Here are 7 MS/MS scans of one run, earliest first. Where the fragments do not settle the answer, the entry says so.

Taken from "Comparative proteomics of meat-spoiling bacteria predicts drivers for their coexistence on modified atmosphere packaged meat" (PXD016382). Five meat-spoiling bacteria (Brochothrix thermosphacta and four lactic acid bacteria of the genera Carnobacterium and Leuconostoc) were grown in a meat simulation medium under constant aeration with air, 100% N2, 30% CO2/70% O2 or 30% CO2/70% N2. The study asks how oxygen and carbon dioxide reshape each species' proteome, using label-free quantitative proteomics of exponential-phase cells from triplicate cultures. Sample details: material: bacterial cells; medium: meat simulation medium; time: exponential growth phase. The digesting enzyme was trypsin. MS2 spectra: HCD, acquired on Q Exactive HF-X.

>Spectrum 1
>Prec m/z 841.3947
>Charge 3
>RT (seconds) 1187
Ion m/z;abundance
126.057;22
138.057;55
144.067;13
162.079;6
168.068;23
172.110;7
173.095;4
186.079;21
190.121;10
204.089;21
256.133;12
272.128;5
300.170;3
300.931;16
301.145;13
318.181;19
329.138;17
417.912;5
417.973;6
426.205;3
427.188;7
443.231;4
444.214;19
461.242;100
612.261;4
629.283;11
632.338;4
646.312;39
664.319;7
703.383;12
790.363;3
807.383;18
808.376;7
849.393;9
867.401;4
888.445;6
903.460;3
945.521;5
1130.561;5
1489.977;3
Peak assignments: -
Plausible peptides: no reliable match

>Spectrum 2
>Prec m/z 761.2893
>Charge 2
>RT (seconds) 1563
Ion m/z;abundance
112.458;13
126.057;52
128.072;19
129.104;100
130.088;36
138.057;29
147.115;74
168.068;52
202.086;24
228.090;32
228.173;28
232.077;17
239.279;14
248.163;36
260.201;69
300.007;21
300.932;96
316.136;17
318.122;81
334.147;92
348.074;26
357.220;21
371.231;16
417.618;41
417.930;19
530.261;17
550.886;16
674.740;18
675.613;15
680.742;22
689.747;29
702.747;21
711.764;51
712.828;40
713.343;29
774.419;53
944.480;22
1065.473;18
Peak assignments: -
Plausible peptides: unidentified

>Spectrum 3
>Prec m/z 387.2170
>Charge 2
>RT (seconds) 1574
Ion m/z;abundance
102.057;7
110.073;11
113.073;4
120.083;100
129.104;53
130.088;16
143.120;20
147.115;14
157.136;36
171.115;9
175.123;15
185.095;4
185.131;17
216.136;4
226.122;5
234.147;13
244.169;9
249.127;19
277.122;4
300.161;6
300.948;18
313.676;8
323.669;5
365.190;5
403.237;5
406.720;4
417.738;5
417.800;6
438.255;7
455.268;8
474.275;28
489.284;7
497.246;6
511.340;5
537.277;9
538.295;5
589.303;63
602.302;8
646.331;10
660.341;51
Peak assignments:
* 175.123 = y1 +R
* 403.237 = y3 +VE
* 474.275 = y4 +A
* 589.303 = y5 +D
* 660.341 = y6 +A
* 185.131 = b2 +IA
* 300.161 = b3 +D
* 157.136 = a2
* 102.057 = imm(E)
Plausible peptides:
1. IADAVER, 70%

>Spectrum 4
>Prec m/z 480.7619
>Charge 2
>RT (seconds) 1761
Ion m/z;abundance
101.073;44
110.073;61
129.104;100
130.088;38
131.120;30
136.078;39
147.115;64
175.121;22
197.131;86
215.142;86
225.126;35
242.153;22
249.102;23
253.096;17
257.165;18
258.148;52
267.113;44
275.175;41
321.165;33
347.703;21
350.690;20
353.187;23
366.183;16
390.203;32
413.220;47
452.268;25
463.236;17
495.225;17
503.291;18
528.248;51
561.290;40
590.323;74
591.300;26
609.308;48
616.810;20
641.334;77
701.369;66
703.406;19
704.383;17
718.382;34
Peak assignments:
* 147.115 = y1 +K
* 275.175 = y2 +Q
* 390.203 = y3 +D
* 503.291 = y4 +L
* 590.323 = y5 +S
* 718.382 = y6 +Q
* 129.104 = y1-H2O
* 130.088 = y1-NH3
* 257.165 = y2-H2O
* 258.148 = y2-NH3
* 350.690 = y6-H2O 2+
* 225.126 = b2-H2O
* 353.187 = b3-H2O
* 215.142 = a2
* 101.073 = imm(Q)
Plausible peptides:
1. EIQSLDQK, 99%
Calculated mass: 959.4924 Da | Mass error: +17.5 ppm | Share of listed intensity explained: 43% | Source protein: Bacterial mobilisation protein (MobC) (BN424_pb0004, A0A1Z5AXF1) | Protein's organism: Carnobacterium maltaromaticum

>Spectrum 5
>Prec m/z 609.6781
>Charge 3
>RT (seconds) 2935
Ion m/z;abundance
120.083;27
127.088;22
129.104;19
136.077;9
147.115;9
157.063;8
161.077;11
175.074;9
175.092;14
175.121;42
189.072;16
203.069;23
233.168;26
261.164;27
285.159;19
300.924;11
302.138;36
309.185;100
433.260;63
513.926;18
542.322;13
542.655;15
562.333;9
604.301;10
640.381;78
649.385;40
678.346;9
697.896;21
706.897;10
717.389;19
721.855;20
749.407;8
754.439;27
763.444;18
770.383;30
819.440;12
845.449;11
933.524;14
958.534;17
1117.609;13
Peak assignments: -
Plausible peptides: no peptide assigned

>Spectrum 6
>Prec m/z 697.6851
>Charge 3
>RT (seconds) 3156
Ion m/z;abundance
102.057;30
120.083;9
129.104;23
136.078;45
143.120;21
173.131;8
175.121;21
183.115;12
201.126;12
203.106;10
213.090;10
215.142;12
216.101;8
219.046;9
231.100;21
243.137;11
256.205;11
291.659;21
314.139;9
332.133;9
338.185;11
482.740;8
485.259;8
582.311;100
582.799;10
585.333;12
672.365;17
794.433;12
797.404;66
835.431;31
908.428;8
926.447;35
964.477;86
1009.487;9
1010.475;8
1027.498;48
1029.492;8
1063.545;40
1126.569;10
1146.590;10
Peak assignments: -
Plausible peptides: unassigned

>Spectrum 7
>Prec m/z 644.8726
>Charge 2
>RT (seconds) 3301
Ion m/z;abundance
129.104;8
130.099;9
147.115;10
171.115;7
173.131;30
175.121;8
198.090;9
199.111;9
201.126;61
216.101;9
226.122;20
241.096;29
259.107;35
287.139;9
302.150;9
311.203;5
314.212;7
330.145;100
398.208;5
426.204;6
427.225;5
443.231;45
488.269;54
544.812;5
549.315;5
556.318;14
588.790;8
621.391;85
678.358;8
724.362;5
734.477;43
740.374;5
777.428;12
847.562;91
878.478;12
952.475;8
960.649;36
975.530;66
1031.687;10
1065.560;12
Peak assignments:
* 147.115 = y1 +K
* 549.315 = y5
* 678.358 = y6 +E
* 777.428 = y7 +V
* 878.478 = y8 +T
* 975.530 = y9 +P
* 488.269 = y9 2+
* 544.812 = y10 2+ +I
* 201.126 = b2 +SL
* 314.212 = b3 +I
* 129.104 = y1-H2O
* 173.131 = a2
* 427.225 = int(PTVE)
Plausible peptides:
1. SLIPTVEMSIAK, 95%
Calculated mass: 1287.7108 Da | Mass error: +15.4 ppm | Share of listed intensity explained: 31% | Source protein: ANTAR domain-containing response regulator (RAK27_04040, A0AAW9K3L4) | Protein's organism: Carnobacterium maltaromaticum